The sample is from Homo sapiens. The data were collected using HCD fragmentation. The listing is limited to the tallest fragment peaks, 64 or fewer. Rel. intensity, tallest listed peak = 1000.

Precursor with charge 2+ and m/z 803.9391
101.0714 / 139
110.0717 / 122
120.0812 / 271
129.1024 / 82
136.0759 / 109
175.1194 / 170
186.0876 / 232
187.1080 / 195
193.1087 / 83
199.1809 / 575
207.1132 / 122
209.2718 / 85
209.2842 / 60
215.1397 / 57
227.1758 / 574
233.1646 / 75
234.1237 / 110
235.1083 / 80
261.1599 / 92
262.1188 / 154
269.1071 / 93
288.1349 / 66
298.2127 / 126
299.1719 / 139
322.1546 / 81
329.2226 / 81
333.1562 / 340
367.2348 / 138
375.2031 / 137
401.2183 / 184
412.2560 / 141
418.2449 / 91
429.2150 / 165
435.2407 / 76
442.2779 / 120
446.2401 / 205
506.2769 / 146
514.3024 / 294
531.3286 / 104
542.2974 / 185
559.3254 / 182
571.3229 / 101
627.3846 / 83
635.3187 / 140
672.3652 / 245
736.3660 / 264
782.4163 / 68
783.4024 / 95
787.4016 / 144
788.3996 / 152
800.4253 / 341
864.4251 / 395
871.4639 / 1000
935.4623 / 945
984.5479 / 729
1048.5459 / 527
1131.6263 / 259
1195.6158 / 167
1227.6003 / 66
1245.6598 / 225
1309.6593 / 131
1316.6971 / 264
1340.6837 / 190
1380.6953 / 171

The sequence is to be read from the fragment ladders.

Precursor record: m/z 803.9391 | charge 2+ | neutral mass 1605.864 Da.

y series from the C-terminal end, starting value H2O + H+ (19.018):
y1 175.1194: +156.1016 = R
y2 322.1546: +147.0352 = M(+15.99)
y3 435.2407: +113.0861 = L/I
y4 506.2769: +71.0362 = A
y5 635.3187: +129.0418 = E
y6 736.3660: +101.0473 = T
y7 864.4251: +128.0591 = Q
y8 935.4623: +71.0372 = A
y9 1048.5459: +113.0836 = L/I
y10 1195.6158: +147.0699 = F
y11 1309.6593: +114.0435 = N
y12 1380.6953: +71.0360 = A
Step from the final y ion to the whole peptide (MH+): 226.18 = tentatively L/I + L/I

b ladder from the N-terminus, baseline proton = 1.007:
b2 227.1758: +226.1685 = tentatively L/I + L/I
b3 298.2127: +71.0369 = A
b4 412.2560: +114.0433 = N
b5 559.3254: +147.0694 = F

The steps fix [226.1685 Da]ANFLAQTEALM(ox)R, where a mass stands for residues that they leave open. L = Leu or Ile.

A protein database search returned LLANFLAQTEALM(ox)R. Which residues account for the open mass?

LL accounts for the 226.1685 gap (calc. 226.168).
Its calculated mass is 1605.855 Da, and the precursor gives 1605.864.

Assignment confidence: confident, 99%
Fragment ions:
imm(Q): 101.0714
imm(F): 120.0812
y1: 175.1194
a2: 199.1809
b2: 227.1758
b3: 298.2127
internal LAN: 299.1719
y2: 322.1546
internal ANF: 333.1562
internal NFL: 375.2031
b4: 412.2560
y3: 435.2407
y4-CH4SO: 442.2779
internal LANF: 446.2401
y4: 506.2769
a5: 531.3286
b5-NH3: 542.2974
b5: 559.3254
y5-CH4SO: 571.3229
y5: 635.3187
y6-CH4SO: 672.3652
y6: 736.3660
y7-CH4SO: 800.4253
y7: 864.4251
y8-CH4SO: 871.4639
y8: 935.4623
y9-CH4SO: 984.5479
y9: 1048.5459
y10: 1195.6158
y11-CH4SO: 1245.6598
y11: 1309.6593
y12-CH4SO: 1316.6971
y12: 1380.6953